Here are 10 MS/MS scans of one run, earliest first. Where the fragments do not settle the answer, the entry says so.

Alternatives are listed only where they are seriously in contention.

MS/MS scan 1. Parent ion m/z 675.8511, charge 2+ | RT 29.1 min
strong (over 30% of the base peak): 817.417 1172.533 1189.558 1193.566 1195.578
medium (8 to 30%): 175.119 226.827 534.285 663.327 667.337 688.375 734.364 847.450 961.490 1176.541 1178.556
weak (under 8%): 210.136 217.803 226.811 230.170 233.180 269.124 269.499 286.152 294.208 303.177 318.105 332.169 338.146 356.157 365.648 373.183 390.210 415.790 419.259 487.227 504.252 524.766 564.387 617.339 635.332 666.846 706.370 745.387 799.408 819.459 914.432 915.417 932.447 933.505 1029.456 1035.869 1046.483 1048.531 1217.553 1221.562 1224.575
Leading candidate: [TMTpro]-NDEALNSQR
Match confidence: high
Peak assignments: 175.119 -> y1, 286.152 -> y2-NH3, 303.177 -> y2, 373.183 -> y3-NH3, 390.210 -> y3, 419.259 -> b1, 487.227 -> y4-NH3, 504.252 -> y4, 534.285 -> b2, 617.339 -> y5, 635.332 -> a3, 663.327 -> b3, 666.846 -> precursor-H2O++, 667.337 -> precursor-NH3++, 688.375 -> y6, 706.370 -> a4, 734.364 -> b4, 799.408 -> y7-H2O, 817.417 -> y7, 819.459 -> a5, 847.450 -> b5, 914.432 -> y8-H2O, 915.417 -> y8-NH3, 932.447 -> y8, 961.490 -> b6, 1048.531 -> b7

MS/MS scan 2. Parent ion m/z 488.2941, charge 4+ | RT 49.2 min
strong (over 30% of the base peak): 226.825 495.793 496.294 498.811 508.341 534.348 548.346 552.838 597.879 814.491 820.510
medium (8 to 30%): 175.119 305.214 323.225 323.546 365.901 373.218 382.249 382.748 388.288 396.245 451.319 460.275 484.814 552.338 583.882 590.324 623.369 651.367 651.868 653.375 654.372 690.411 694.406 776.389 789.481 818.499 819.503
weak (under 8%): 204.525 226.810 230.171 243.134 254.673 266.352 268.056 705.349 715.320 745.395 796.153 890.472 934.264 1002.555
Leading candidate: [TMTpro]-RLAPAFPRNDGK[TMTpro]
Match confidence: low
Peak assignments: 254.673 -> y2++, 305.214 -> cleaved tag, 323.225 -> b3++, 373.218 -> y11++++, 451.319 -> y1, 495.793 -> y6++, 508.341 -> y2, 623.369 -> y3, 653.375 -> y9++

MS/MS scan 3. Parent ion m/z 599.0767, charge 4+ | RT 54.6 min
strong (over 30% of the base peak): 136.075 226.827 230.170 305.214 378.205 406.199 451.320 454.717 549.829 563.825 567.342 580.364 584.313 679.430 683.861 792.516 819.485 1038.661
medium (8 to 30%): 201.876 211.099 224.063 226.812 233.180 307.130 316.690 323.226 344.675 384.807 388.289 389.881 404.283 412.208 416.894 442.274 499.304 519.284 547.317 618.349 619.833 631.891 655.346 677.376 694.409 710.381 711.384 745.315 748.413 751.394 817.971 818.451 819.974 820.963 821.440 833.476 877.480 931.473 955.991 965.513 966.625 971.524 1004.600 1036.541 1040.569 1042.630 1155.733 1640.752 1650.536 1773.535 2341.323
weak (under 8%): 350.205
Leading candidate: [TMTpro]-VHFIHNDAAGYVANEK[TMTpro]
Match confidence: high
Peak assignments: 136.075 -> Imm-Y, 305.214 -> cleaved tag, 389.881 -> b7+++, 404.283 -> b1, 451.320 -> y1, 580.364 -> y2, 584.313 -> b7++, 619.833 -> b8++, 655.346 -> b9++, 677.376 -> y3-NH3, 683.861 -> b10++, 694.409 -> y3, 748.413 -> y4-NH3

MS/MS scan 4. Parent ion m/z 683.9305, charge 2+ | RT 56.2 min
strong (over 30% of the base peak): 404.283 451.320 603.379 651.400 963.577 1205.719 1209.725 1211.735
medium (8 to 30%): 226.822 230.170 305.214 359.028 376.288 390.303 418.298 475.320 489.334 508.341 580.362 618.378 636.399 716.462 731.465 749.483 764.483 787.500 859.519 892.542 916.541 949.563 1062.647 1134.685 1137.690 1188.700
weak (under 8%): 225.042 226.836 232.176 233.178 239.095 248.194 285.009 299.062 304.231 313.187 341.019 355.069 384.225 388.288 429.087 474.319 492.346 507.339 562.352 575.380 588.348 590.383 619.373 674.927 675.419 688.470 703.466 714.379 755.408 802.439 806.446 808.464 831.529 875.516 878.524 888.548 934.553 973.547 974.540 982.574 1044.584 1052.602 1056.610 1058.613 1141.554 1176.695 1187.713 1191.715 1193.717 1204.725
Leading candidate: [TMTpro]-VAQLAEK[TMTpro]
Match confidence: fairly high
Peak assignments: 305.214 -> cleaved tag, 313.187 -> int. AQL, 376.288 -> a1, 384.225 -> int. AQLA, 404.283 -> b1, 451.320 -> y1, 475.320 -> b2, 562.352 -> y2-H2O, 575.380 -> a3, 580.362 -> y2, 603.379 -> b3, 651.400 -> y3, 674.927 -> precursor-H2O++, 675.419 -> precursor-NH3++, 688.470 -> a4, 716.462 -> b4, 764.483 -> y4, 787.500 -> b5, 875.516 -> y5-NH3, 888.548 -> a6, 892.542 -> y5, 916.541 -> b6, 963.577 -> y6

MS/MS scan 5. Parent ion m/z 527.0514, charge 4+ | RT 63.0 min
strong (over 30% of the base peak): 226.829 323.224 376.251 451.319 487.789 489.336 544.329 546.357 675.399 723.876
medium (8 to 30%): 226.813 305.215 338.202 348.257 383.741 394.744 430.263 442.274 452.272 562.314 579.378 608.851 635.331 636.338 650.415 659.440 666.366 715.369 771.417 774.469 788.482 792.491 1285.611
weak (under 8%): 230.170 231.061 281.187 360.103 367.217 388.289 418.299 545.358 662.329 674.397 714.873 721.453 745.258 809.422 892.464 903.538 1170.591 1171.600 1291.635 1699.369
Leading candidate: [TMTpro]-IEQLREESHDIK[TMTpro]
Match confidence: medium
Peak assignments: 305.215 -> cleaved tag, 418.299 -> b1, 451.319 -> y1, 675.399 -> b3, 771.417 -> y10-NH3++, 788.482 -> b4
Another precursor seems to contribute: [TMTpro]-DAALIAAAQK[TMTpro], charge 3, m/z 527.33; its peaks: 562.314 -> b3, 579.378 -> y2, 650.415 -> y3, 721.453 -> y4, 792.491 -> y5

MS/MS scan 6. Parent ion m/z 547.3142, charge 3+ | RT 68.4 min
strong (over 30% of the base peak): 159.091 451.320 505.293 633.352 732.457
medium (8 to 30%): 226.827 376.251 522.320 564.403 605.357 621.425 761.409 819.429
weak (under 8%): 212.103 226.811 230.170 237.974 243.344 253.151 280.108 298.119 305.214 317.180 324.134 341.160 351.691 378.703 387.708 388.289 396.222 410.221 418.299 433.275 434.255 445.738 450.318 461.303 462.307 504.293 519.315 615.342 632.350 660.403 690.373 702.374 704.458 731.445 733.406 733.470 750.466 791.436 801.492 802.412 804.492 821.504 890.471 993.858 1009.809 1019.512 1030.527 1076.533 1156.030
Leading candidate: not identified

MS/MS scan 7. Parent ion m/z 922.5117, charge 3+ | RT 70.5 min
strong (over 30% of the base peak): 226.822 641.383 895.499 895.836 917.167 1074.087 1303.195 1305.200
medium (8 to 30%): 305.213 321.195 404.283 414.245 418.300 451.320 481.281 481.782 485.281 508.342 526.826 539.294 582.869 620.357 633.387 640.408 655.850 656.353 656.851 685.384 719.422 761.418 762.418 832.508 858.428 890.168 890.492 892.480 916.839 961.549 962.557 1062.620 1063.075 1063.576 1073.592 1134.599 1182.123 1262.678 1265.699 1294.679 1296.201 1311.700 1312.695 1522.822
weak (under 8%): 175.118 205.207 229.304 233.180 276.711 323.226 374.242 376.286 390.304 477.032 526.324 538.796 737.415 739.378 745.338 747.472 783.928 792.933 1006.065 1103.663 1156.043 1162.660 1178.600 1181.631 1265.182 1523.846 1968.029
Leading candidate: [TMTpro]-VTDVLLASHENTAQIIDARPAAR
Match confidence: high
Peak assignments: 175.118 -> y1, 305.213 -> cleaved tag, 321.195 -> y6++, 376.286 -> a1, 404.283 -> b1, 414.245 -> y4, 620.357 -> b3, 641.383 -> y6, 685.384 -> b10++, 719.422 -> b4, 739.378 -> y7-NH3, 783.928 -> b12-H2O++, 792.933 -> b12++, 832.508 -> b5, 892.480 -> b14++, 916.839 -> precursor-NH3+++, 917.167 -> precursor-NH3+++ M+1, 1063.075 -> b17++, 1063.576 -> b17++ M+1, 1073.592 -> y20++, 1103.663 -> b8, 1181.631 -> y22++, 1265.699 -> y12-NH3, 1296.201 -> b22++

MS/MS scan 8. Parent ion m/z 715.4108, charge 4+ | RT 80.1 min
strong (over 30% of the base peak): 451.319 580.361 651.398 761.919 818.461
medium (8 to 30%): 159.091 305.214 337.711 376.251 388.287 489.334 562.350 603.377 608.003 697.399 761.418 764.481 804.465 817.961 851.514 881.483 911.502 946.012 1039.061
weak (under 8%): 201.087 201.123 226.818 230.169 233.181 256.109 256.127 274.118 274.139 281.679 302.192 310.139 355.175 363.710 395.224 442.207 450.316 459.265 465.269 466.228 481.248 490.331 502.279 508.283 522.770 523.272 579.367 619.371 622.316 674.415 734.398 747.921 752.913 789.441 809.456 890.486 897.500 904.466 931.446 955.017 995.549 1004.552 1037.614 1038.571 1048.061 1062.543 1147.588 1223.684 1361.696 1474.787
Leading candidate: [TMTpro]-ALNADDGK[TMTpro]EIWSVSLAEK[TMTpro]
Match confidence: fairly high
Peak assignments: 159.091 -> Imm-W, 201.087 -> int. AE, 201.123 -> int. SL, 256.109 -> int. WS-H2O, 256.127 -> int. SVS-H2O, 274.118 -> int. WS, 274.139 -> int. SVS, 281.679 -> y2-H2O++, 305.214 -> cleaved tag, 376.251 -> b1, 451.319 -> y1, 489.334 -> b2, 490.331 -> int. GK[TMTpro], 562.350 -> y2-H2O, 580.361 -> y2, 603.377 -> b3, 619.371 -> int. GK[TMTpro]E, 651.398 -> y3, 674.415 -> b4, 697.399 -> b8++, 734.398 -> int. DGK[TMTpro]E, 752.913 -> b9-H2O++, 761.919 -> b9++, 764.481 -> y4, 789.441 -> b5, 809.456 -> b10-H2O++, 818.461 -> b10++, 851.514 -> y5, 904.466 -> b6, 911.502 -> b11++, 946.012 -> b12-H2O++, 955.017 -> b12++, 995.549 -> b13-H2O++, 1004.552 -> b13++, 1037.614 -> y7, 1039.061 -> b14-H2O++, 1048.061 -> b14++, 1223.684 -> y8

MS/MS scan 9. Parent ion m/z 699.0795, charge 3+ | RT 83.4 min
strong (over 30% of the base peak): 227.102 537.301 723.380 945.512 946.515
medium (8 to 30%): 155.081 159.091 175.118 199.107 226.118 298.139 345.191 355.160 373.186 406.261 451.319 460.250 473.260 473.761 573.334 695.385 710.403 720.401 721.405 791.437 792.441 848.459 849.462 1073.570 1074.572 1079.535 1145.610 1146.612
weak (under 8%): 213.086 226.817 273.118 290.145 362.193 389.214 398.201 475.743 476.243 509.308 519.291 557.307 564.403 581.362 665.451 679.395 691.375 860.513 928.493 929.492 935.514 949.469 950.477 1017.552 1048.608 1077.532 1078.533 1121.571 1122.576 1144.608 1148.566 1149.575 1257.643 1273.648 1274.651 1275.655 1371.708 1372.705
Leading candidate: [TMTpro]-YIEPQLPDVATLK[TMTpro]
Match confidence: medium
Peak assignments: 451.319 -> y1, 564.403 -> y2, 581.362 -> b2, 665.451 -> y3, 710.403 -> b3, 935.514 -> b5, 1048.608 -> b6
Another precursor seems to contribute: [TMTpro]-TMWPEAGAPGAFIAVDR, charge 3, m/z 698.36; its peaks: 175.118 -> y1, 290.145 -> y2, 389.214 -> y3, 460.250 -> y4, 537.301 -> b2, 573.334 -> y5, 720.401 -> y6, 723.380 -> b3, 791.437 -> y7, 848.459 -> y8, 945.512 -> y9, 1073.570 -> y11, 1077.532 -> b7, 1144.608 -> y12, 1148.566 -> b8, 1273.648 -> y13

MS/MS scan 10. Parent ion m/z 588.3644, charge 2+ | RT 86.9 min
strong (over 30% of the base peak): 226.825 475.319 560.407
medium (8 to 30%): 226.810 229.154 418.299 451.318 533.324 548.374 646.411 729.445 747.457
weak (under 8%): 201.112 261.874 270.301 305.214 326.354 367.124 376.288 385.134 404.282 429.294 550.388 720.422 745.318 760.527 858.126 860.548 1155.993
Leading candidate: [TMTpro]-VEITLSPL
Match confidence: fairly high
Peak assignments: 229.154 -> y2, 305.214 -> cleaved tag, 376.288 -> a1, 404.282 -> b1, 533.324 -> b2, 646.411 -> b3, 729.445 -> b4-H2O, 747.457 -> b4, 860.548 -> b5

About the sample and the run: enzyme=trypsin. Run on Orbitrap Fusion Lumos.